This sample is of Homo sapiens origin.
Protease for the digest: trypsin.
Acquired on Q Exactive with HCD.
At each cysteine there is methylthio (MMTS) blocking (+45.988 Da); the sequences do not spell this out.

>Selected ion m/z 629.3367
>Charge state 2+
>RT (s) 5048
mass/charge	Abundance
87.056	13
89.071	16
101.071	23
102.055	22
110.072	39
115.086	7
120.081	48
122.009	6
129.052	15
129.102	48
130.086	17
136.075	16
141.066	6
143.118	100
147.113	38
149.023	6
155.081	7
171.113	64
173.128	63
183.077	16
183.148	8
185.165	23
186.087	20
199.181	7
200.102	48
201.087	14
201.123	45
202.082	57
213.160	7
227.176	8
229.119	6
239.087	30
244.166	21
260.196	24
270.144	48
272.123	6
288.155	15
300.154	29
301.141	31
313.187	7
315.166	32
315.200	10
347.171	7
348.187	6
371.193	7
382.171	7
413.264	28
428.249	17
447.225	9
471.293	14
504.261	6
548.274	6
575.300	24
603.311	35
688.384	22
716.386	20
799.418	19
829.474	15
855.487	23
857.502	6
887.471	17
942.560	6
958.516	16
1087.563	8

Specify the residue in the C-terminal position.
K = lysine.

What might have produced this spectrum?
AVEAAQLAEDLK
ID confidence: near certain
Competing matches: none

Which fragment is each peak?
143.118: a2; 171.113: b2; 129.102: y1-H2O; 147.113: y1; 300.154: b3; 260.196: y2; 575.300: y5; 101.071: imm. Q; 688.384: y6; 102.055: imm. E; 799.418: y7-NH3; 887.471: y8; 130.086: y1-NH3; 958.516: y9; 1087.563: y10; 313.187: internal AQL; 371.193: b4; 272.123: internal EAA; 504.261: y4

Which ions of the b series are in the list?
b2, b3 and b4.

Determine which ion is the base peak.
m/z 143.118 = a2; the first 2 residues (AV), charge 1+, minus CO.

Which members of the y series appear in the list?
y1, y2, y4, y5, y6, y8, y9 and y10.